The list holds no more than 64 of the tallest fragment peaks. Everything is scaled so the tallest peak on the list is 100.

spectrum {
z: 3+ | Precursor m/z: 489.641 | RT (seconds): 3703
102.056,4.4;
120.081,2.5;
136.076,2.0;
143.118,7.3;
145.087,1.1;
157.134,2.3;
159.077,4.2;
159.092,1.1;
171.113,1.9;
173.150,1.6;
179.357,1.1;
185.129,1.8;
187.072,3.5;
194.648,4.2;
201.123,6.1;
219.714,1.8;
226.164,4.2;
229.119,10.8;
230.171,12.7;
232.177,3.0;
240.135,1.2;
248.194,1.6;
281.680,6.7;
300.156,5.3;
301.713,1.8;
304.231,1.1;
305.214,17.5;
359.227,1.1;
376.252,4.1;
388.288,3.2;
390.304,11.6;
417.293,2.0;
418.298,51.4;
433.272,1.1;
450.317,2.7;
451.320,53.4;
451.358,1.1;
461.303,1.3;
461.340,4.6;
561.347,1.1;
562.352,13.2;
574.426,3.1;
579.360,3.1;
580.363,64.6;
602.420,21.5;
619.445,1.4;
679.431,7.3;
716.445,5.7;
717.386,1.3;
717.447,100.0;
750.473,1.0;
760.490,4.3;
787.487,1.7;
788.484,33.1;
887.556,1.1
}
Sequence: (+304.21)-ALLDAVEK(+304.21)
Confidence: 99%
PTMs: a TMTpro tag on the N-terminus and a TMTpro tag on K8; Formula: C54[13C]14H117N11[15N]4O19; Share of listed intensity explained: 75%; Bond coverage: 6 of 7; Measured neutral mass: 1465.901 Da; Order not fixed by the main ion series: none
Marked peaks: y_1 (451.32); y_1++ (226.16); y_2 (580.36); y_3 (679.43); y_4 (750.47); b_1 (376.25); b_3 (602.42); b_4 (717.45); b_5 (788.48); b_6 (887.56); y_2-H2O (562.35); y_2-H2O++ (281.68); a_2 (461.34); a_3 (574.43); a_5 (760.49); internal-AV-CO (143.12); internal-DA-CO (159.08); internal-AV (171.11); internal-DA (187.07); internal-LD-CO (201.12); internal-LD (229.12); internal-LDA (300.16); immonium E (102.06); whole tag (305.21)

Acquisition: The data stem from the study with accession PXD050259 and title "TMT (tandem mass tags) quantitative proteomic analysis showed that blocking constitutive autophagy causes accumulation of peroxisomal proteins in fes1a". The sample was prepared from Arabidopsis thaliana. The study asks how autophagy contributes to acquired thermotolerance in Arabidopsis lacking the HSP70 co-chaperone FES1a. atg7 and atg7 fes1a seedlings were heat-acclimated, exposed to lethal heat stress and allowed to recover for 24 h, with unstressed seedlings as controls, in three biological replicates. Proteomes were compared by TMT quantitative proteomics. Recorded for this sample: material: seedlings; medium: MS solid medium. Cleavage enzyme: trypsin. The peptide ions were fragmented by HCD; the mass spectrometer was Q Exactive HF.